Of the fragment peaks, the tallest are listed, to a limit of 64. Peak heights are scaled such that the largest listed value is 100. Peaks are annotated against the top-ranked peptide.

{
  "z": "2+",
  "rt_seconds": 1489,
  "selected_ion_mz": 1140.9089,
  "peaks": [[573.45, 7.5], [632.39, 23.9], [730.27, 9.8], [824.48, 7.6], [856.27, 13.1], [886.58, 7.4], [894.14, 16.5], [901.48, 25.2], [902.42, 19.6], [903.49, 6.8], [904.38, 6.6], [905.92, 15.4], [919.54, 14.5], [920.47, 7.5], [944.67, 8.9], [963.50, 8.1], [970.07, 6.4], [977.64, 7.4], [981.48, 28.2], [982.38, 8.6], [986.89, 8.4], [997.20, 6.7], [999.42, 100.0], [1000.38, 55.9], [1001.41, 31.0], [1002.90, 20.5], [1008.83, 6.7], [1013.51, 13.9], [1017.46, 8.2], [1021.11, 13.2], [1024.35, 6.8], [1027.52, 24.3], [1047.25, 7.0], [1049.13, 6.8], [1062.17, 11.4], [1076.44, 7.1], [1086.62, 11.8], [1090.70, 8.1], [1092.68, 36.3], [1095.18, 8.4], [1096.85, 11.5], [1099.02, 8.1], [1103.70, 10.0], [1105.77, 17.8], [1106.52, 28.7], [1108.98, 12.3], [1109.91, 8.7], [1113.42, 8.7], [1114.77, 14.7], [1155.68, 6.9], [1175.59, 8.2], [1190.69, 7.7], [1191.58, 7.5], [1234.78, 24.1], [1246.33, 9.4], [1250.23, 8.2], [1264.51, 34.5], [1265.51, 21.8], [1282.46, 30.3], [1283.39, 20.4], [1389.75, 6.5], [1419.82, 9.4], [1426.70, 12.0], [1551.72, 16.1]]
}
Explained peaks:
m/z 573.45: b6-H2O
m/z 632.39: y6-H3PO4
m/z 730.27: y6
m/z 901.48: y9-H3PO4
m/z 981.48: y9-H2O
m/z 982.38: y9-H2O M+1
m/z 999.42: y9
m/z 1000.38: y9 M+1
m/z 1090.70: y19++
m/z 1175.59: y11-H3PO4
m/z 1264.51: b11-H2O
m/z 1265.51: b11-H2O M+1
m/z 1282.46: b11
m/z 1283.39: b11 M+1
m/z 1551.72: b14
Peptide call: TASDTDSSY[+79.9663]C[+58.0055]IPTAGM[+15.9949]S[+79.9663]PSR
ID confidence: low
Lower-ranked matches: TASDTDSSY[+79.9663]C[+58.0055]IPTAGM[+15.9949]SPS[+79.9663]R [very low]; TASDTDS[+79.9663]SYC[+58.0055]IPTAGM[+15.9949]S[+79.9663]PSR [very low]; TASDTDSS[+79.9663]YC[+58.0055]IPTAGM[+15.9949]S[+79.9663]PSR [very low]
Observed mass: 2279.803 Da

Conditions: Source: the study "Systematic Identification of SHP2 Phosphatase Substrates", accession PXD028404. Sample from Homo sapiens. Recorded for this sample: strain: HEK293 SHP2 knockout; material: cells; genotype: SHP2 C459S/D425A substrate-trapping mutant; treatment: EGF; extract: SHP2 substrate-trap immunoprecipitation, PolyMAC phosphopeptide enrichment. Digestion protease: trypsin. Fragmentation by CID; spectra measured on LTQ Orbitrap Velos. Fragment m/z values are accurate only to about 0.5.